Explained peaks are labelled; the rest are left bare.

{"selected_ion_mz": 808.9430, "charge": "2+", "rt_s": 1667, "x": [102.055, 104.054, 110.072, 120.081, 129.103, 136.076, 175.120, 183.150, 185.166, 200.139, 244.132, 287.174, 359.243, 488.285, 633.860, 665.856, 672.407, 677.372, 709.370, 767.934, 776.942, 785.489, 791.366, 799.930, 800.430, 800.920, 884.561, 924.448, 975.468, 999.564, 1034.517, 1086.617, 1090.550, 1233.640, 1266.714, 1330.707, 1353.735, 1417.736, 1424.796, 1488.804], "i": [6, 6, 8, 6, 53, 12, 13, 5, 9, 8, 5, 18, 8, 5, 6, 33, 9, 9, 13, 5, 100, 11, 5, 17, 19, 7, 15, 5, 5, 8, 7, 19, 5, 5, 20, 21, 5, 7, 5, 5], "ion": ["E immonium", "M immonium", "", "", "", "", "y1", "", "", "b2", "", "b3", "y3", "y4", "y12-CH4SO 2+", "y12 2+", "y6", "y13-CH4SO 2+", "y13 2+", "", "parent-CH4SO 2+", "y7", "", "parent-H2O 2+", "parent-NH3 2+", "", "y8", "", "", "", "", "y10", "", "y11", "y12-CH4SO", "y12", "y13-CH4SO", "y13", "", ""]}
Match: KASPM[Oxidation]SDVLALEAIR - 99%
Mods: oxidation on M5
Error: +6.9 ppm
Bonds covered: 10 of 14
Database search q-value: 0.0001
Measured neutral mass: 1615.871 Da
Residues whose order the peaks leave open: K1-A2, S6-D7, A10-L11, A13-I14

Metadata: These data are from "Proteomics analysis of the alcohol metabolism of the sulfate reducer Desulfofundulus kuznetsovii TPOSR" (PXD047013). Taxonomy: Desulfofundulus sp. TPOSR. Sample details: strain: TPOSR (DSM 110707); genome: GCF_011393055.1; material: cells; treatment: lactate (20 mM) as electron donor; time: mid-exponential phase. Digestion protease: trypsin. Instrument: Orbitrap Exploris 480, HCD.